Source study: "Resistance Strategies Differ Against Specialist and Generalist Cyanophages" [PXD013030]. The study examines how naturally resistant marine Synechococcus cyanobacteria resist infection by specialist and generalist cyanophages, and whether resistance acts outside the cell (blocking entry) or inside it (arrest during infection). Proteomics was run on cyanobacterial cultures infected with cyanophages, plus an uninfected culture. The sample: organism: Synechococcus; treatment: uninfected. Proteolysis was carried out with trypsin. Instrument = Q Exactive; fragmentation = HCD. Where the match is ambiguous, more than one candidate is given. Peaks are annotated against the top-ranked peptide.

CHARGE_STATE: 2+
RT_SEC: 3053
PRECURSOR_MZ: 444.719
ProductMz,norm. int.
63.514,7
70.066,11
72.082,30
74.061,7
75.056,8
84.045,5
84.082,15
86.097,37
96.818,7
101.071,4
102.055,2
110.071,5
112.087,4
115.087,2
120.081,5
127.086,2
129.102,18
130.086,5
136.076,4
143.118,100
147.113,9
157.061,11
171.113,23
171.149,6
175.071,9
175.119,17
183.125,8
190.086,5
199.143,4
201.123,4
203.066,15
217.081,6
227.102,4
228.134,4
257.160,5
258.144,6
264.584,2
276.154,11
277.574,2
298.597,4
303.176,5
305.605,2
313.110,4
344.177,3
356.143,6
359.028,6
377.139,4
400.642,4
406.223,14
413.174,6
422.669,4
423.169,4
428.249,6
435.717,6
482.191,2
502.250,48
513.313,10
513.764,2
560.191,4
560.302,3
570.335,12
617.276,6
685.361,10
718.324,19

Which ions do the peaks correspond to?
70.066: immonium P; 74.061: immonium T; 84.045: immonium E-18; 84.082: immonium K-17; 86.097: immonium L/I; 102.055: immonium E; 129.102: y1-18; 130.086: y1-17; 143.118: a2; 147.113: y1; 171.113: b2; 217.081: int. TD; 227.102: int. PE; 258.144: y2-18; 276.154: y2; 356.143: int. PEE; 435.717: p-18^2; 502.250: y4; 617.276: y5; 718.324: y6

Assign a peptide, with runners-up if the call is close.
- GITDPEEK: 99%